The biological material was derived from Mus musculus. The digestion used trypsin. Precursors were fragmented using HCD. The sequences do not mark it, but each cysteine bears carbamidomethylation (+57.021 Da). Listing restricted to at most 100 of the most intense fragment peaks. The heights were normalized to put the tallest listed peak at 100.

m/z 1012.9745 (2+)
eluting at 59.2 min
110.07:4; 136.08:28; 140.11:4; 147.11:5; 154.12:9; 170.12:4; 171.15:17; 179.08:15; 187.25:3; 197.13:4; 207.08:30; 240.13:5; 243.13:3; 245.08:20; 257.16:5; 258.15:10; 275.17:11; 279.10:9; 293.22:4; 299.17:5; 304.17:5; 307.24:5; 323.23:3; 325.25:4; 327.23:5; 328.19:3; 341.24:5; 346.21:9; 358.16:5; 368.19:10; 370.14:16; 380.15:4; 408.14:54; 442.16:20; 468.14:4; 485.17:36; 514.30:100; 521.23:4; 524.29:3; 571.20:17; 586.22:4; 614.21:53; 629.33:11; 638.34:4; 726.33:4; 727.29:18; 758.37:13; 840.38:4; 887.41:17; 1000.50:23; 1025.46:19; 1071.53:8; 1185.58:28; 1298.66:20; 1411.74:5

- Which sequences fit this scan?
  (+43.01)-YYDEIINALEEDPAAQK
Confidence: strong, 90%

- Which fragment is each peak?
  514.30: y5, 408.14: int(YDE), 614.21: b4, 485.17: b3, 207.08: b1, 1185.58: y11, 136.08: immonium Y, 1000.50: y9, 1298.66: y12, 245.08: int(DE), 1025.46: b8, 727.29: b5, 887.41: y8, 370.14: b2, 179.08: a1, 758.37: y7, 275.17: y2, 629.33: y6, 258.15: y2-NH3, 368.19: int(PAAQ), 346.21: y3, 279.10: int(YD), 1071.53: y10, 358.16: int(DEI), 257.16: y2-H2O, 299.17: int(INA), 1411.74: y13, 147.11: y1, 240.13: int(PAA), 840.38: b6, 521.23: int(YDEI), 586.22: a4, 243.13: int(EI)